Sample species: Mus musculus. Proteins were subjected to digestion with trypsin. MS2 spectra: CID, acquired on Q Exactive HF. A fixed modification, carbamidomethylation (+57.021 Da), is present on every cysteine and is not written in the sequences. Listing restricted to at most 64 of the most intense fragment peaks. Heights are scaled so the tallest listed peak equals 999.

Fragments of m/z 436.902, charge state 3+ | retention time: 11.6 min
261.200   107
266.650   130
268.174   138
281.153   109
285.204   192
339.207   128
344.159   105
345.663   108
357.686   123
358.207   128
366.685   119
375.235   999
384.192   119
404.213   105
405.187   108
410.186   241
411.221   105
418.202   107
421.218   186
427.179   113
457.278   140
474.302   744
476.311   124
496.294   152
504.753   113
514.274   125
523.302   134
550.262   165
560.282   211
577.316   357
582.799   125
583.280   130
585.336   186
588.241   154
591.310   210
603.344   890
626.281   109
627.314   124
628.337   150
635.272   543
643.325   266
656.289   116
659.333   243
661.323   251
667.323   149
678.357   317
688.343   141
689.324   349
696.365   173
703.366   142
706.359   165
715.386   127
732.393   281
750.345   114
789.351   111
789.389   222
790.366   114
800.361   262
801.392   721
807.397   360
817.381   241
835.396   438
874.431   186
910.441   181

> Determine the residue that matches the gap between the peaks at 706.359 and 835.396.
For a gap of 129.037, the match is glutamate (E), with residue mass 129.043.

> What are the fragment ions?
b2-NH3: 268.17
b2: 285.20
y6-H2O++: 357.69
y3-NH3: 358.21
y3: 375.24
b6++: 418.20
y4-NH3: 457.28
y4: 474.30
b4-NH3: 560.28
b4: 577.32
y5-H2O: 585.34
y5: 603.34
a5: 678.36
b5-H2O: 688.34
b5-NH3: 689.32
b5: 706.36
y6: 732.39
a6: 807.40
b6-H2O: 817.38
b6: 835.40

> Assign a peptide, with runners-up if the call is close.
#1 KRYEEEVSLR - 0.99

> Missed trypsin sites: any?
2; cleavage was missed after K1 and R2.